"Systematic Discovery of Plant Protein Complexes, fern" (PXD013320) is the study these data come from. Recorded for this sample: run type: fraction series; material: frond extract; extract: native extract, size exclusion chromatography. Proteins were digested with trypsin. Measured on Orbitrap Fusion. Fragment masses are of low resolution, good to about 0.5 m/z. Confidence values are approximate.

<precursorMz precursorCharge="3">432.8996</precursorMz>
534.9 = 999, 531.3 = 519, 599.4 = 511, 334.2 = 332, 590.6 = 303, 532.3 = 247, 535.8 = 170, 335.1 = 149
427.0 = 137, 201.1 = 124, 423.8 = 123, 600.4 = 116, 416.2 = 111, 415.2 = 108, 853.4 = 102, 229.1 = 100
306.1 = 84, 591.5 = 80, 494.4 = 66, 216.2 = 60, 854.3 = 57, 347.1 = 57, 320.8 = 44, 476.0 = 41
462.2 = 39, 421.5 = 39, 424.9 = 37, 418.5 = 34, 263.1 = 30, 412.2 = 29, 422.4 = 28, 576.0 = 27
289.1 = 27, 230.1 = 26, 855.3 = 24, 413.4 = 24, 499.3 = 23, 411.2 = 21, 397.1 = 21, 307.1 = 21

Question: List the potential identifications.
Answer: VESKPFFDTVK
Conf.: confident, 98%

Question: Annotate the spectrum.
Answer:
347.1,y3
462.2,y4
853.4,y7
534.9,y9++
599.4,y10++
229.1,b2
476.0,b8++
576.0,b10++
201.1,a2
416.2,a4
854.3,y7 13C

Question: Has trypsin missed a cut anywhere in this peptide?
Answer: Zero missed sites.

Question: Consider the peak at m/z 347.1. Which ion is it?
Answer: The peak at m/z 347.1 is the ion y3, which here means the last 3 residues (TVK), charge 1+.

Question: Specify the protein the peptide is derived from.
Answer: Glycine cleavage system P protein (KP509_33G048300, A0A8T2QQG9), residues 443 to 453.